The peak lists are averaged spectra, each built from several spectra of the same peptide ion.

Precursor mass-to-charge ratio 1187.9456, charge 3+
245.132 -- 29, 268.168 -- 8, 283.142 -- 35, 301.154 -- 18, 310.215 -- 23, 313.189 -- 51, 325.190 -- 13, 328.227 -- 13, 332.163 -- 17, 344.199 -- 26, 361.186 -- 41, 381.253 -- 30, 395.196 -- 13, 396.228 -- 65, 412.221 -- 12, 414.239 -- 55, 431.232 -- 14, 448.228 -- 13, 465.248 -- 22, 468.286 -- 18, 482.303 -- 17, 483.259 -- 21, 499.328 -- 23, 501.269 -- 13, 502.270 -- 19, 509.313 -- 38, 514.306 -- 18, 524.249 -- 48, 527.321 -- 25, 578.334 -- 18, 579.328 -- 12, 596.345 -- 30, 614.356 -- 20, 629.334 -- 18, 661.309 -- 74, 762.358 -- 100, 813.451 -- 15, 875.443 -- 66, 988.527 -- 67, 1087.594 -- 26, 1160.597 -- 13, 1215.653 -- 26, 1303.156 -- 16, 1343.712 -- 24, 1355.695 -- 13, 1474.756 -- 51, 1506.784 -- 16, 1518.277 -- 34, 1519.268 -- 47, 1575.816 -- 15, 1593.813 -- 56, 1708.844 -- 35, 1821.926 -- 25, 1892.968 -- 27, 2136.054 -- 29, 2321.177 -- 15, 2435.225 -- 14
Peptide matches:
1) LAQTLSPFVAVDALNEALDSYQQVLLTHYGER - 99%
Calculated mass: 3560.8151 Da
Backbone bonds with an ion: 22 of 31
Taxon: Escherichia coli
Annotation: 762.358 = y6; 661.309 = y5; 988.527 = y8; 875.443 = y7; 396.228 = b4-H2O; 1593.813 = y13; 414.239 = b4; 1474.756 = y26^2; 313.189 = b3; 524.249 = y4; 361.186 = y3; 509.313 = b5-H2O; 283.142 = internal AQT-H2O; 1708.844 = y14; 1518.277 = y27^2; 596.345 = b6-H2O; 245.132 = internal PF; 2136.054 = y18; 1892.968 = y16; 344.199 = internal PFV; 1215.653 = y10; 1087.594 = y9; 1821.926 = y15; 527.321 = b5; 1343.712 = y11; 310.215 = internal LLT-H2O; 499.328 = a5; 614.356 = b6; 514.306 = internal PFVAV; 629.334 = internal PFVAVD; 301.154 = internal AQT; 332.163 = internal SPF; 1303.156 = y23^2; 1506.784 = y12; 1575.816 = y13-H2O; 431.232 = internal SPFV; 2435.225 = y21; 1160.597 = y20^2; 328.227 = internal LLT

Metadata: The material is from Escherichia coli. The experiment used HCD for fragmentation.